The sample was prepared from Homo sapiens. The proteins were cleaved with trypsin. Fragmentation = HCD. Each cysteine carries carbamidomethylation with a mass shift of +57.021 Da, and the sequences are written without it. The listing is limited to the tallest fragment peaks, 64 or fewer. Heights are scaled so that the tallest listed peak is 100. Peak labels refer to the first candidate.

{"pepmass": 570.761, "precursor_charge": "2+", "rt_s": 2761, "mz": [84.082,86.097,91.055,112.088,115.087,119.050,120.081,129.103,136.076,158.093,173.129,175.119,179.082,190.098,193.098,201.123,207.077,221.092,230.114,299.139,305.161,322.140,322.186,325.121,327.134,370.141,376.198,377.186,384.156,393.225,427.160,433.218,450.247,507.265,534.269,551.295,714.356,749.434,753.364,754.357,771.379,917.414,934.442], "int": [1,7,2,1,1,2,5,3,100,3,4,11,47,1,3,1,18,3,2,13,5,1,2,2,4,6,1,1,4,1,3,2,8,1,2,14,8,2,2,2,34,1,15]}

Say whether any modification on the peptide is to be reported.
Yes. The peptide carries the following: carbamylation on the N-terminus.

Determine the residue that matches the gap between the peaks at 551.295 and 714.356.
The observed gap, 163.061, agrees with the residue mass of tyrosine (Y), 163.063.

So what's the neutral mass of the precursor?
A neutral mass of 1139.507 Da follows from (m/z − 1.00728) × 2.

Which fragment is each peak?
imm R-NH3 112.088, imm F 120.081, imm Y 136.076, y1-NH3 158.093, y1 175.119, a1 179.082, internal YG-CO 193.098, b1 207.077, internal YG 221.092, internal TGA 230.114, y2-NH3 305.161, internal GYT 322.140, y2 322.186, b2 370.141, y3-NH3 376.198, y7-H2O++ 377.186, internal YGY 384.156, y3 393.225, b3 427.160, y4-NH3 433.218, y4 450.247, y5-NH3 534.269, y5 551.295, y6 714.356, y7-H2O 753.364, y7-NH3 754.357, y7 771.379, y8-NH3 917.414, y8 934.442

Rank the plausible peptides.
- [Carbamyl]-YYGYTGAFR (confident, 99%)

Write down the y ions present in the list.
y1, y2, y3, y4, y5, y6, y7 and y8.

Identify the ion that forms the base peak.
m/z 136.076 is assigned as imm Y, that is, the immonium ion of tyrosine.

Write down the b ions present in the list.
b1, b2 and b3.

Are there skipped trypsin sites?
None.